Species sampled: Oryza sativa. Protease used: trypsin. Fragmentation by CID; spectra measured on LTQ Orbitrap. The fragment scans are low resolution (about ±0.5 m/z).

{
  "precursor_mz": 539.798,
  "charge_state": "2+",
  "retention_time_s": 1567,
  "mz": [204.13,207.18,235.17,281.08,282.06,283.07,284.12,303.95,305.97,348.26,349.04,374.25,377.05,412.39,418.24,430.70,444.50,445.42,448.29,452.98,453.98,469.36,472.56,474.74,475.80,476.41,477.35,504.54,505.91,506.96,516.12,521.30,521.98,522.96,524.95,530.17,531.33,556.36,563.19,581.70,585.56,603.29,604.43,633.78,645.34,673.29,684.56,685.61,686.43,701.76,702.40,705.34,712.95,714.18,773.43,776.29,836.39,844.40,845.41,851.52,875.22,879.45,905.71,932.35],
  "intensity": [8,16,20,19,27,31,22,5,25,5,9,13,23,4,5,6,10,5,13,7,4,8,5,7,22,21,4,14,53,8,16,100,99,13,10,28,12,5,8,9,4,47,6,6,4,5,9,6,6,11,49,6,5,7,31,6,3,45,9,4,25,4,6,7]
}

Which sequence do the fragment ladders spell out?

Precursor record: m/z 539.798 | charge 2+ | neutral mass 1077.581 Da.

The y series goes from the C-terminus, and its starting value is water plus a proton (19.018):
y2 204.13: +185.11 = a gap that could be A + N, or G + K/Q
y4 374.25: +170.12 = a gap that could be A + V, or G + L/I
y6 516.12: +141.87 = tentatively A + A
y7 603.29: +87.17 = S
y8 702.40: +99.11 = V
y9 773.43: +71.03 = A
y10 844.40: +70.97 = A
From: last y ion; to: whole peptide (MH+); difference: 234.19 = a gap that could be A + Y, or F + S, or H + P, or M(+15.99) + S

b ions, from the N-terminus, starting at a proton (1.007):
b2 235.17: +234.16 = a gap that could be A + Y, or F + S, or H + P, or M(+15.99) + S
b3 305.97: +70.80 = A
b4 377.05: +71.08 = A
b5 476.41: +99.36 = V
b6 563.19: +86.78 = S
b8 705.34: +142.15 = tentatively A + A
b9 776.29: +70.95 = A
b10 875.22: +98.93 = V
b11 932.35: +57.13 = G
What is left from the last b ion to MH+ less water: 128.23 = K/Q

Result: {234.16}AAVS{142.15}AVG(K/Q), incomplete where a mass is shown.

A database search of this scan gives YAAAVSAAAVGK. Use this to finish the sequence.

YA weighs 234.100, for the gap of 234.16.
AA weighs 142.074, for the gap of 142.15.
Total: 1077.582 Da calculated, 1077.581 Da from the precursor.

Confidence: confident, 99%
Peak identities: 204.13 = y2, 207.18 = a2, 235.17 = b2, 305.97 = b3, 349.04 = a4, 374.25 = y4, 377.05 = b4, 448.29 = a5, 476.41 = b5, 477.35 = b5 M+1, 516.12 = y6, 563.19 = b6, 603.29 = y7, 604.43 = y7 M+1, 702.40 = y8, 705.34 = b8, 773.43 = y9, 776.29 = b9, 844.40 = y10, 845.41 = y10 M+1, 875.22 = b10, 932.35 = b11